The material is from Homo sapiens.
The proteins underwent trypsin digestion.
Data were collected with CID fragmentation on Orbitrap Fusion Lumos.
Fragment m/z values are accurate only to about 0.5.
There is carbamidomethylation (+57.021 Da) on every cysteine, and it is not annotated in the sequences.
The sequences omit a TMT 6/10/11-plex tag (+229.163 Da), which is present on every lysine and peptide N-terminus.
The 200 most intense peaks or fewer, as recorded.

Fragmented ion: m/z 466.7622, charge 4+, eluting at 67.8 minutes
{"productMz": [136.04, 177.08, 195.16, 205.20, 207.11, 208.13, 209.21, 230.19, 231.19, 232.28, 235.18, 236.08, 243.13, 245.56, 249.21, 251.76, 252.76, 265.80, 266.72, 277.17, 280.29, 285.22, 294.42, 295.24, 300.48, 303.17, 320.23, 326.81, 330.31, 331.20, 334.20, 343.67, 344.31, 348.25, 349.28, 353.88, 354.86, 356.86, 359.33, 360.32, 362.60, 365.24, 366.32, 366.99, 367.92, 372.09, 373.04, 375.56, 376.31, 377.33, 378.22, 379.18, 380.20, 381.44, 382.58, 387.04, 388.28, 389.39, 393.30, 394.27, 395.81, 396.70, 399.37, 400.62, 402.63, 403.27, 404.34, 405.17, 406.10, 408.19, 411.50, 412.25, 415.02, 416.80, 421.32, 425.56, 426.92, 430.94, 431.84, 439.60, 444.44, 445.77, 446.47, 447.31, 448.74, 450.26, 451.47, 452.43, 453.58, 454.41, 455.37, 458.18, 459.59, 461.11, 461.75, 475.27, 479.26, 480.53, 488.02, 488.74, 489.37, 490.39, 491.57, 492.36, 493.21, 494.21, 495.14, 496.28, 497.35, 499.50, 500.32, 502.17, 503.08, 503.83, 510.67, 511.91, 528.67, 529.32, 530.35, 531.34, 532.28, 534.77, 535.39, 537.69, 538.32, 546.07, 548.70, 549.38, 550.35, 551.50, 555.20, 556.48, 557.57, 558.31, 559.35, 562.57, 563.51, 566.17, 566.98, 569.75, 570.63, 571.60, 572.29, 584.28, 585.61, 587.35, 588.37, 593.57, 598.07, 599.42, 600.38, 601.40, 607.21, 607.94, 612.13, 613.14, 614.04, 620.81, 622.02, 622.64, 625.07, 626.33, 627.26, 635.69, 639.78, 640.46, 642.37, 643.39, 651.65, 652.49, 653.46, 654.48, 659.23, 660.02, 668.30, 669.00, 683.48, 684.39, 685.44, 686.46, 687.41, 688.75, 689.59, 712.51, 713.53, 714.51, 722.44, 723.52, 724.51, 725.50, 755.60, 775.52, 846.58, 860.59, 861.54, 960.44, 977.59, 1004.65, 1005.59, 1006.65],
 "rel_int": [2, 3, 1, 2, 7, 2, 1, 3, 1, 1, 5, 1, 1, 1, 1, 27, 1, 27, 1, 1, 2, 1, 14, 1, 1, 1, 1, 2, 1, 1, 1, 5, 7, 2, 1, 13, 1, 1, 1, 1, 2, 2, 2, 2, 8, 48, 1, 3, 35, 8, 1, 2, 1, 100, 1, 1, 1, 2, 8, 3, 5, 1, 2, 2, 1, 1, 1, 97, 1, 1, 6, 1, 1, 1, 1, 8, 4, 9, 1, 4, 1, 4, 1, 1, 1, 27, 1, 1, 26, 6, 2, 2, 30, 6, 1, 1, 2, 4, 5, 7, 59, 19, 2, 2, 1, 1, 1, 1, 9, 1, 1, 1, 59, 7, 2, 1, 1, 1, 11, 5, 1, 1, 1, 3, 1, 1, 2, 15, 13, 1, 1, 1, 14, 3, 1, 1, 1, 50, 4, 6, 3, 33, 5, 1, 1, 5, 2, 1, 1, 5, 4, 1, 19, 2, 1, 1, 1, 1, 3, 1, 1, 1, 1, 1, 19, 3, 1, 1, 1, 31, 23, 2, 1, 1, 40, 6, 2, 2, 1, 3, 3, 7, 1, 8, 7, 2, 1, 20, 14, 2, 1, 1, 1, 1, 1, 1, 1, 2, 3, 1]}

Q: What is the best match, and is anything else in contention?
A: YHGFGNVHAYLK
Assignment confidence: confident, 99%
Runners-up: none

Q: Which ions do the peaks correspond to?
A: 265.80 b2(2+), 294.42 b3(2+), 365.24 a1, 376.31 y1, 377.33 y1+i, 381.44 b8(3+), 393.30 b1, 394.27 b1+i, 405.17 b9(3+), 430.94 y5(2+), 459.59 b10(3+), 480.53 y6(2+), 489.37 y2, 490.39 y2+i, 497.35 b11(3+), 503.08 b7(2+), 530.35 b2, 531.34 b2+i, 566.17 y8(2+), 571.60 b8(2+), 587.35 b3, 588.37 b3+i, 607.21 b9(2+), 639.78 y9(2+), 652.49 y3, 668.30 y10(2+), 723.52 y4, 1004.65 b7

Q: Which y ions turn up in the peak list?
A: y1, y2, y3, y4, y5, y6, y8, y9 and y10.

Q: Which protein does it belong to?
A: Cell division cycle-associated protein 7 (CDCA7, Q9BWT1), residues 350 to 361.